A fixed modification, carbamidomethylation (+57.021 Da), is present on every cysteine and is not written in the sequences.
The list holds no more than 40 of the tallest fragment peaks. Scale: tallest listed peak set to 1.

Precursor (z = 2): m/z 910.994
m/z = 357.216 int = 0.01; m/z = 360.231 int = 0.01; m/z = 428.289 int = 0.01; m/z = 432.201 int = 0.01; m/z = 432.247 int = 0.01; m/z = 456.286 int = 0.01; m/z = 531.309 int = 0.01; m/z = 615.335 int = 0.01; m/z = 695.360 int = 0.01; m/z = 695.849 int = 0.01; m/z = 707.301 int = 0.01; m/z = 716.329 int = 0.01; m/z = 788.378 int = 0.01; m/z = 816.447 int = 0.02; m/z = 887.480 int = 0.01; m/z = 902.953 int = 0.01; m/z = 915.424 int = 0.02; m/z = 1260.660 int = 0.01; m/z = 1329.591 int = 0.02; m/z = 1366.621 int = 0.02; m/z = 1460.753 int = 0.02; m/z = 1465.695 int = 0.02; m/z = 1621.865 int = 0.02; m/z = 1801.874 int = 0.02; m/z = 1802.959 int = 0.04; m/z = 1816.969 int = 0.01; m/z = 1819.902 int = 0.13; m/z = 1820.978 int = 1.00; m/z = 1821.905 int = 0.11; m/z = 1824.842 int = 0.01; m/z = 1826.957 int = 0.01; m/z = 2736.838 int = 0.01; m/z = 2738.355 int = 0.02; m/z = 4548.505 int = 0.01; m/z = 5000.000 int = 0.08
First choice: TVTLEAINRFDEAITK
Match confidence: 0.80
Other possibilities: TVTLEAINRFDEALTK, probability 0.10
The sequence fits with Ile and with Leu.
Fragment matches (top candidate): 615.335 b6, 695.360 b12++, 1260.660 b11, 1460.753 b13, 1820.978 precursor
Probable second peptide in the scan: VFLMGEEVAQYDGAYK, 2+, precursor 910.44. Ions: 360.231 b3, 716.329 y6, 915.424 y8, 1329.591 y12

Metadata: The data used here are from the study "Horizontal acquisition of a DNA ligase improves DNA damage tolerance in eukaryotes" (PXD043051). In terms of species, the sample is from Adineta vaga. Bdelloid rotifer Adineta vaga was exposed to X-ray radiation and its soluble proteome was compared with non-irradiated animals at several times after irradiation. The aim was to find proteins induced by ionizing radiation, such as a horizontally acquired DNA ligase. Conditions of this sample: material: whole animal soluble protein extract. Protease: trypsin. Instrument = timsTOF Pro.